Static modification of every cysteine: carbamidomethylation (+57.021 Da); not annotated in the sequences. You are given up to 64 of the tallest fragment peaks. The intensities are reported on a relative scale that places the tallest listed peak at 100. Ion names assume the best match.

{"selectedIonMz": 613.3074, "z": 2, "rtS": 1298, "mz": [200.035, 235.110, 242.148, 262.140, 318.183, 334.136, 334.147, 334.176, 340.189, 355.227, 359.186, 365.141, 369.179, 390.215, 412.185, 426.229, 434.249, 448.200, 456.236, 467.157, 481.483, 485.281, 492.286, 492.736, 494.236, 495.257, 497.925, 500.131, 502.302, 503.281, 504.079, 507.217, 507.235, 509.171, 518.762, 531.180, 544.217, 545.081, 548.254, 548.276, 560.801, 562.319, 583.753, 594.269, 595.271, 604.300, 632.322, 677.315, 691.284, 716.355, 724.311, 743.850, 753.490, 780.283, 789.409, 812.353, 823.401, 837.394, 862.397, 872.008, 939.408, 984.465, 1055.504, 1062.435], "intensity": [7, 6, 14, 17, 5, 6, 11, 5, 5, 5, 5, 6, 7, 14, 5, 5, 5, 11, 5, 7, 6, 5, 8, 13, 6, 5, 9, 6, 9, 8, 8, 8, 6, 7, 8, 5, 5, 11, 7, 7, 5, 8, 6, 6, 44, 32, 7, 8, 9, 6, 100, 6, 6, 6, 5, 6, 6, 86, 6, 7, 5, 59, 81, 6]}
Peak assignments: b3 242.148, y2 262.140, y4 448.200, y8^2 492.736, b5 502.302, y5 595.271, precursor-H2O^2 604.300, y6 724.311, y7 837.394, y8 984.465, y9 1055.504
Peptide call: GIAFLEFDADK
Match confidence: secure, 99%
Elemental formula: C57H84N12O18
Calculated mass: 1224.6027 Da
Error: -2.0 ppm
Backbone bonds with an ion: 7 of 10
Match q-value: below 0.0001
Protein: Nucleolar protein 6 (NOP6, Q07623)
Location: 113-123
Neutral mass: 1224.600 Da

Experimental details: In terms of species, the sample is from Saccharomyces cerevisiae. The sample: strain: BY4741; material: isolated vacuoles; genotype: vps35 deletion; time: stationary phase. The digest was prepared with trypsin. The mass spectrometer used for acquisition was timsTOF Pro.